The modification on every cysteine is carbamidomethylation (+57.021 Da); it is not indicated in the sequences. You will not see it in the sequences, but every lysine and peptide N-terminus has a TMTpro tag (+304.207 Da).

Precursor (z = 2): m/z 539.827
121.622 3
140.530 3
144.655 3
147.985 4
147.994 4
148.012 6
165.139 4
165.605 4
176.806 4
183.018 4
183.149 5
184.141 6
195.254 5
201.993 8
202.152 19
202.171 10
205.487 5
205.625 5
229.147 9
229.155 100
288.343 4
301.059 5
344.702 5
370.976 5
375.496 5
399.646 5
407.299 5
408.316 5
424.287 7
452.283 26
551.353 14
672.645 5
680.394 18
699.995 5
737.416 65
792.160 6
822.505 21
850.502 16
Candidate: FVEGLPI
Certainty: 0.95
Other candidates: none found
Calculated monoisotopic mass: 1077.6395 Da
Bonds covered: 5 of 6
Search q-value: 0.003
Residues the ladder does not order: P6-I7
Peak assignments: {"y2": 229.16, "b4": 737.42, "b1": 452.28, "a5": 822.51, "b3": 680.39, "b5": 850.50, "b2": 551.35, "a1": 424.29}

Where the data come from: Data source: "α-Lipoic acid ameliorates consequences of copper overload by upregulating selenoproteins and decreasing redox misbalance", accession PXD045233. Sampled organism(s): Mus musculus. Experimental condition: strain: 3T3-L1; material: preadipocytes; method: TMTpro labelling, no fractionation. Enzymatic digestion was performed using trypsin. Precursors were fragmented using HCD.